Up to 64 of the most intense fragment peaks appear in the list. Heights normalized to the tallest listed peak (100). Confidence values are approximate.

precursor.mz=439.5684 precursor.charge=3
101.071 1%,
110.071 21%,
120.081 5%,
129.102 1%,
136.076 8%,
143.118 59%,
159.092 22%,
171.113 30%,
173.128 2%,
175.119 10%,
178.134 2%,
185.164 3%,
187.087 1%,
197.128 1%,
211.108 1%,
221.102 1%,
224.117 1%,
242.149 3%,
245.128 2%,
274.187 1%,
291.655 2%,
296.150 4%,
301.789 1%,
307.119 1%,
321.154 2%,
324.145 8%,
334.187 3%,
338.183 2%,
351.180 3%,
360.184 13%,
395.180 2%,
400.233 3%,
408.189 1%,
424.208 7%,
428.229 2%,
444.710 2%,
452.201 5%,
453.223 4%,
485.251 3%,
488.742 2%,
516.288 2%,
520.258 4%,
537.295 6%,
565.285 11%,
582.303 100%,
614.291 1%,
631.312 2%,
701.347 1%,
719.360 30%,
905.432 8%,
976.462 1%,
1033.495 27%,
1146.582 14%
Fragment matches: y1 at 175.119; y2 at 338.183; y3 at 485.251; y4 at 582.303; y4^2 at 291.655; y5 at 719.360; y5^2 at 360.184; y6 at 905.432; y6^2 at 453.223; y7^2 at 488.742; y8 at 1033.495; y9 at 1146.582; b2 at 171.113; y2-NH3 at 321.154; y6-NH3^2 at 444.710; a2 at 143.118; LGA internal at 242.149; PF internal at 245.128; WH-CO internal at 296.150; WH internal at 324.145; AWH internal at 395.180; PFY internal at 408.189; LGAW internal at 428.229; GAWH internal at 452.201; immonium H at 110.071; immonium F at 120.081; immonium Y at 136.076; immonium W at 159.092
Best candidate: AVLGAWHPFYR
Conf.: 0.99
Modifications: none
Formula: C65H89N17O13
Calculated mass: 1315.6826 Da
Precursor error: +0.6 ppm
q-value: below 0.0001
Precursor neutral mass: 1315.683 Da
Termini: one end was not made by the enzyme
Residues the ladder does not order: A1-V2

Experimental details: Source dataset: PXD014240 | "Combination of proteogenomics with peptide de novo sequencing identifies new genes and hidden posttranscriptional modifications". This one is from Sordaria macrospora. Sample conditions: strain: R19027 (wild type); genotype: wild type; genome: PRJNA391581; material: mycelium; time: 7 days; medium: BMM liquid medium; method: trypsin digestion, pH 8. enzyme=trypsin.